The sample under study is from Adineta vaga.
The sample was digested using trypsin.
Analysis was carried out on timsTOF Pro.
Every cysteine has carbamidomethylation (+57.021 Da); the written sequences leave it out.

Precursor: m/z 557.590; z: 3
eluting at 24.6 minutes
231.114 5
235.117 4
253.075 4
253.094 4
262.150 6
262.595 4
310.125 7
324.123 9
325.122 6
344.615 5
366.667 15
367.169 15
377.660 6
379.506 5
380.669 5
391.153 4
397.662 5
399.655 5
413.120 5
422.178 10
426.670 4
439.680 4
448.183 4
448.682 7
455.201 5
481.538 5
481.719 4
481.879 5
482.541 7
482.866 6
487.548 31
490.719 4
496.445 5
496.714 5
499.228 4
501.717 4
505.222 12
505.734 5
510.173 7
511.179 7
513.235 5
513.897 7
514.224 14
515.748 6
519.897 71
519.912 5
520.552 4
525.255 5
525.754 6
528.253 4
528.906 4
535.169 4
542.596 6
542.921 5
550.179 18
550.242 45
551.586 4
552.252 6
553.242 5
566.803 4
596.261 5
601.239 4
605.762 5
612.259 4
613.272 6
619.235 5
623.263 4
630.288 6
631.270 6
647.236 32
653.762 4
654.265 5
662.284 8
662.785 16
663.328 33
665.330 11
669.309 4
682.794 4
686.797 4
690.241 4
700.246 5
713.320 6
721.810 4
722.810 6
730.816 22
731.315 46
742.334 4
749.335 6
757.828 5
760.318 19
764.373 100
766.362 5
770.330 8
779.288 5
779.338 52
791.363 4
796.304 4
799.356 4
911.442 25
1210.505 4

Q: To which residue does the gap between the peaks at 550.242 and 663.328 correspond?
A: Observed difference: 113.086. Matching residue: leucine or isoleucine (L/I). Residue mass: 113.084.

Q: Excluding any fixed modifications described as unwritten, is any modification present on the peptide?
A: No, there is none to report.

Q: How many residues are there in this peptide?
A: The peptide has 13 residues.

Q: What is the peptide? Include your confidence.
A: LPHDCHFTIQCSR, secure

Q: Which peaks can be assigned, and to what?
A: 262.150 y2, 380.669 b6++, 422.178 y3, 487.548 y11+++, 515.748 y8-H2O++, 519.897 y12+++, 550.242 y4, 551.586 precursor-H2O+++, 552.252 b9-H2O++, 596.261 y9-NH3++, 623.263 b5, 647.236 internal PHDCH, 653.762 y10-NH3++, 654.265 y10-NH3++ 13C, 662.284 y10++, 663.328 y5, 721.810 y11-H2O++, 730.816 y11++, 760.318 b6, 764.373 y6, 770.330 y12-H2O++, 779.338 y12++, 911.442 y7